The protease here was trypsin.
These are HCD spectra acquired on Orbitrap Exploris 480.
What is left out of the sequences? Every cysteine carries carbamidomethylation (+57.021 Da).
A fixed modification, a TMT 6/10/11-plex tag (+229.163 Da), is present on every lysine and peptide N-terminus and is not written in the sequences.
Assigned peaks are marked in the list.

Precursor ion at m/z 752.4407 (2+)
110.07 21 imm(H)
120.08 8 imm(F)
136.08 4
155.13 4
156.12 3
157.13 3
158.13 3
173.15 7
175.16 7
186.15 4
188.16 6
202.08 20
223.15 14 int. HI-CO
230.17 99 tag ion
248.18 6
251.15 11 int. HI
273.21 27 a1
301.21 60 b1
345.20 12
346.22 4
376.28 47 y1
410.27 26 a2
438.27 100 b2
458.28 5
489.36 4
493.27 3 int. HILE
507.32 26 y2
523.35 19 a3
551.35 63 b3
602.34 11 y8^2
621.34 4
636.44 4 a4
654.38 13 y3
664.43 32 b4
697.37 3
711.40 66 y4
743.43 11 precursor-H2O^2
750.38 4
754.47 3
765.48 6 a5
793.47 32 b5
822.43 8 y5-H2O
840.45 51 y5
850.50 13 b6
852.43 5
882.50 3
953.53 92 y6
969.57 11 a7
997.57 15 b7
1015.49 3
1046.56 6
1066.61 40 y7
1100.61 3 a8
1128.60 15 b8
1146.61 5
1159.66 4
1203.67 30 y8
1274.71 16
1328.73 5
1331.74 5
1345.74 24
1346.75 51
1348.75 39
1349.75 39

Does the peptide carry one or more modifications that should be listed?
No, nothing to report.

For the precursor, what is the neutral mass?
1502.867 Da, found by subtracting 1.00728 from the m/z and multiplying the difference by 2.

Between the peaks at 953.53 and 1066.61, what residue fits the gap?
Observed difference: 113.08. Matching residue: leucine or isoleucine (L/I). Residue mass: 113.08.

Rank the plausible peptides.
AHILEGFMK, probability 0.99

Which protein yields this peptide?
DNA gyrase subunit A (gyrA, A0AAD0YRM2, Chryseobacterium indologenes), residues 375 to 383 (other genes whose proteins hold it: 1).

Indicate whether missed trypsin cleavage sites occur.
None were missed.